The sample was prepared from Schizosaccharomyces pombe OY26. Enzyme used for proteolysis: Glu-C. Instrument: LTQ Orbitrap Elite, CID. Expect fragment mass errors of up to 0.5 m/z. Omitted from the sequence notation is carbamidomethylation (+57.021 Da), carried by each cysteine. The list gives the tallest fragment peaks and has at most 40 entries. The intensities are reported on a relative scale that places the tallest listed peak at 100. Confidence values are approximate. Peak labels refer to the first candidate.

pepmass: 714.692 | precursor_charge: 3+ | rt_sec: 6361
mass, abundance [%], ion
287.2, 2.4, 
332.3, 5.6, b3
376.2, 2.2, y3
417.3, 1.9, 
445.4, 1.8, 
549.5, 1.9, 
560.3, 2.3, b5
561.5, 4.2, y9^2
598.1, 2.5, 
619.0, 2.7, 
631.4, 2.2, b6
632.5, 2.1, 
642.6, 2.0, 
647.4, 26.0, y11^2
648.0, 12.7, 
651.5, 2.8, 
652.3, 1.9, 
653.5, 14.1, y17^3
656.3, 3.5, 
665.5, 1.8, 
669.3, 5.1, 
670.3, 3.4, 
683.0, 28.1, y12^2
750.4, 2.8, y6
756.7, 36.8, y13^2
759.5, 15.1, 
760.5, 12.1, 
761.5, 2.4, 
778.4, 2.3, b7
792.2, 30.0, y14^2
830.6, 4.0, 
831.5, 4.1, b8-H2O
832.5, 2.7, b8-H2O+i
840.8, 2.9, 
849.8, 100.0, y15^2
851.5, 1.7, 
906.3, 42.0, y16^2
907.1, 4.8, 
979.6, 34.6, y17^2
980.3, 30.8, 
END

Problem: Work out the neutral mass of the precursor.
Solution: It comes to 2141.054 Da, via (m/z − 1.00728) × 3.

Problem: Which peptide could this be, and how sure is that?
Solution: {"ALFLDAFAGDQSRFARIDE": 0.99}

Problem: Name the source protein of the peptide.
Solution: Glucose-6-phosphate 1-dehydrogenase (zwf1, O00091), residues 419 to 437.